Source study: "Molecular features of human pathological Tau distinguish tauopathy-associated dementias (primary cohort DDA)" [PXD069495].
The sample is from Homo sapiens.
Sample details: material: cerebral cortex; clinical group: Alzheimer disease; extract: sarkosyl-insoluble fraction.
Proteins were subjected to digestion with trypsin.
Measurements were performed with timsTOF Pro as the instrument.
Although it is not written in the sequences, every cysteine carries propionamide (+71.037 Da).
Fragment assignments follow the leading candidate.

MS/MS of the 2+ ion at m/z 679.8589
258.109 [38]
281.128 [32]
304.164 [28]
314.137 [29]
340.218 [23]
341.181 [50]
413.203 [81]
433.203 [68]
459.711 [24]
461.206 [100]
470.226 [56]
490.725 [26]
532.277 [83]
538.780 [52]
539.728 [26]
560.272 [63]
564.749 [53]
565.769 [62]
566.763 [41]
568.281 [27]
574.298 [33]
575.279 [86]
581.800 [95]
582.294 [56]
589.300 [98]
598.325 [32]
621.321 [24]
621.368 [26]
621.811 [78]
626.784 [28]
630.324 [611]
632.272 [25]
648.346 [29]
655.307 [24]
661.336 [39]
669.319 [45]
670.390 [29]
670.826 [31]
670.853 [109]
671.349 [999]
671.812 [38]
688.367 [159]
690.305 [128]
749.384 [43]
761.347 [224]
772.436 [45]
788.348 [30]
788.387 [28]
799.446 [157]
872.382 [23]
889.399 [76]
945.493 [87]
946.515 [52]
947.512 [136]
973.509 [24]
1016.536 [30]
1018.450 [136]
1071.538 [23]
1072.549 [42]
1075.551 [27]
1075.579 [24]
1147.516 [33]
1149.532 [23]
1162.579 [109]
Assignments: y5 at 574.298, y6 +P at 671.349, y7 +K at 799.446, y8 +F at 946.515, y9 +E at 1075.551, y10 +S at 1162.579, y10(2+) at 581.800, y11(2+) +P at 630.324, b4 at 413.203, b5 +F at 560.272, b6 +K at 688.367, b9 +PTS at 973.509, y11-H2O(2+) at 621.321, y11-NH3(2+) at 621.811, a5 at 532.277, prec-H2O(2+) at 670.853, internal PSE at 314.137, internal PSEF at 461.206, internal PSEFK at 589.300
Sequence: VPSEFKPTSPNR
Posterior probability: 0.99
Mods: none
Formula: C60H95N17O19
Precursor error: +3.1 ppm
Explained intensity: 57%
Bond coverage: 8 of 11
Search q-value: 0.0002
Protein: Electrogenic sodium bicarbonate cotransporter 1 (SLC4A4, Q9Y6R1)
Species: Homo sapiens
Termini: one end was not made by the enzyme
Residues the ladder does not order: T8-S9, P10-R12